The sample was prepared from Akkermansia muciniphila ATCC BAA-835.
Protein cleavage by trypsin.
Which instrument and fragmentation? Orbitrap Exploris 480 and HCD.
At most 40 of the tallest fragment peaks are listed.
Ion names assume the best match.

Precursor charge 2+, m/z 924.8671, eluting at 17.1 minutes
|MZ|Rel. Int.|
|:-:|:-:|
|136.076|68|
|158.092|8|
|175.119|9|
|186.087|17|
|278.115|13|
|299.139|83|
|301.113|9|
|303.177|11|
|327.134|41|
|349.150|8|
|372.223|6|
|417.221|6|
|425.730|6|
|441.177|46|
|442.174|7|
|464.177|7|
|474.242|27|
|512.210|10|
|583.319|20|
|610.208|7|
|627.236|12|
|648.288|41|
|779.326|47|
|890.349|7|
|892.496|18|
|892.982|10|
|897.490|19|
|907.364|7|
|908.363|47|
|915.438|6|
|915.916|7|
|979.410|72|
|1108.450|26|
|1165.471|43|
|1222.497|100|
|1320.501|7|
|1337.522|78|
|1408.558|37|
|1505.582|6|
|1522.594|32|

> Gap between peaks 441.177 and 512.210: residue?
Gap 71.033: alanine (A), residue mass 71.037.

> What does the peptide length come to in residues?
The peptide is 17 residues long.

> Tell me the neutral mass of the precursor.
1847.720 Da, the result of (m/z minus 1.00728) times 2.

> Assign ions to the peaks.
y1 +R: 175.119
y3 +GA: 303.177
y4 +N: 417.221
y5 +G: 474.242
y6 +C[+71.0371]: 648.288
y7 +M: 779.326
y8 +E: 908.363
y9 +A: 979.410
y10 +E: 1108.450
y11 +G: 1165.471
y12 +G: 1222.497
y13 +D: 1337.522
y14 +A: 1408.558
y15 +N: 1522.594
b2 +YY: 327.134
b3 +N: 441.177
b4 +A: 512.210
b5 +D: 627.236
y1-NH3: 158.092
y8-H2O: 890.349
y13-NH3: 1320.501
y15-NH3: 1505.582
b5-NH3: 610.208
a2: 299.139
internal NA: 186.087
internal YN: 278.115
internal NAD: 301.113
internal YNA: 349.150
internal YNAD: 464.177
imm(Y): 136.076

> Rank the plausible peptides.
YYNADGGEAEMC[+71.0371]GNGAR
Confidence: 90%

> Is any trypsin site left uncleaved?
No site was missed.

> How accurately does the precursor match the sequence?
Expected m/z 924.8674; deviation -0.4 ppm.